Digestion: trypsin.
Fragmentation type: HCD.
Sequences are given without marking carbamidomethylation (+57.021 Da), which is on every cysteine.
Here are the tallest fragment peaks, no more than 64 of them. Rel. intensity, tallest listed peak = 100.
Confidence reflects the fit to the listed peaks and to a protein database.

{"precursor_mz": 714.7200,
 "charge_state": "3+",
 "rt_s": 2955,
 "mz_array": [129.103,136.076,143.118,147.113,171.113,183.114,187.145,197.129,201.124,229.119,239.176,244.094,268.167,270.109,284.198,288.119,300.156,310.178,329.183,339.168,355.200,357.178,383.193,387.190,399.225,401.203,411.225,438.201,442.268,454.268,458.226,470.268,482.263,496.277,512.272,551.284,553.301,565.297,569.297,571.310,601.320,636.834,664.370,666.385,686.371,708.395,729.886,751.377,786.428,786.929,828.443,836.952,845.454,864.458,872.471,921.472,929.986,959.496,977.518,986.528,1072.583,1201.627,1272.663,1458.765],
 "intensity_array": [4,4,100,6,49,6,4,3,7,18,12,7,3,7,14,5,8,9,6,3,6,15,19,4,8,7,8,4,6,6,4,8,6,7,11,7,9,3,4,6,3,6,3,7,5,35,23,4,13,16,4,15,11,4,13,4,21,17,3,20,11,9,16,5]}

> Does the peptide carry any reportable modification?
Yes, deamidation on N4.

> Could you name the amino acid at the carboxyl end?
K (lysine).

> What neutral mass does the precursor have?
2141.138 Da, where the mass equals 3 times (m/z − 1.00728).

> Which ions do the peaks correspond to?
y1 147.113 | y2 310.178 | y3 411.225 | y4 512.272 | y6 708.395 | y7 845.454 | y8 959.496 | y9 1072.583 | y10 1201.627 | y10++ 601.320 | y11 1272.663 | y11++ 636.834 | y12++ 686.371 | y13 1458.765 | y13++ 729.886 | y14++ 786.428 | y15++ 836.952 | y16++ 872.471 | y17++ 929.986 | y18++ 986.528 | b2 171.113 | b3 284.198 | b4 399.225 | b6 571.310 | y1-H2O 129.103 | y15-NH3++ 828.443 | y17-NH3++ 921.472 | y18-H2O++ 977.518 | b6-H2O 553.301 | b7-H2O 666.385 | a2 143.118 | int. IS-H2O 183.114 | int. PV 197.129 | int. IS 201.124 | int. LN(deam) 229.119 | int. N(deam)AT-H2O 270.109 | int. N(deam)AT 288.119 | int. LN(deam)A 300.156 | int. EIN-H2O 339.168 | int. EIN 357.178 | int. SVAE 387.190 | int. LN(deam)AT 401.203 | immonium Y 136.076 | y14++ isotope 786.929

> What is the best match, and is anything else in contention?
GILN(deam)ATISVAEINHPVTTYK
Confidence: 99%
Next best: none found

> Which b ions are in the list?
b2, b3, b4 and b6.

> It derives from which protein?
Carboxypeptidase D (CPD, O75976), residues 808 to 827.

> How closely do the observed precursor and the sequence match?
Theoretical m/z 714.7196; mass error +0.6 ppm.

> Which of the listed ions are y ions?
y1, y2, y3, y4, y6, y7, y8, y9, y10, y11, y12, y13, y14, y15, y16, y17 and y18.